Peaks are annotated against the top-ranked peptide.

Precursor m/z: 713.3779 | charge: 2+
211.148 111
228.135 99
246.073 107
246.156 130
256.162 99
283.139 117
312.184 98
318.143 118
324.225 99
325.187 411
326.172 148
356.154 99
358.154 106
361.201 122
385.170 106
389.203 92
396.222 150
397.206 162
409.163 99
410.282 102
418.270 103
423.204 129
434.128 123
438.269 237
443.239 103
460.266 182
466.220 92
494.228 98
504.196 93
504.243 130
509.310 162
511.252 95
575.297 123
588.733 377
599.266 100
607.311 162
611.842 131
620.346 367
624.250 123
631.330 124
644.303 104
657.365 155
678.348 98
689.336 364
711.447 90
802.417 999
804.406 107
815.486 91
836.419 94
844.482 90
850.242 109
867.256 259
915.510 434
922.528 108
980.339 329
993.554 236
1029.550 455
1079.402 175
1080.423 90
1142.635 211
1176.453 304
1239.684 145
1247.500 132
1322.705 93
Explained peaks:
y2 361.201
y3 460.266
y4 575.297
y5 689.336
y6 802.417
y7 915.510
y8 1029.550
y9 1142.635
y10 1239.684
y10²⁺ 620.346
b4 397.206
b5 511.252
y3-NH3 443.239
y10-NH3²⁺ 611.842
b5-NH3 494.228
b6-NH3 607.311
internal-PLN 325.187
internal-DPL 326.172
internal-PLNI 438.269
Peptide call: ADPLNILNDVWR
Chance of being right: 0.99
Other candidates: nothing close
Mass error: +0.0 ppm | Intensity explained: 45% | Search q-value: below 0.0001 | Precursor neutral mass: 1424.741 Da | Residues the ladder does not order: A1-D2, W11-R12

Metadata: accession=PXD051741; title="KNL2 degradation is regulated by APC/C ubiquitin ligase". The origin of the sample is Arabidopsis thaliana. Protein cleavage by trypsin. Data were collected on maXis.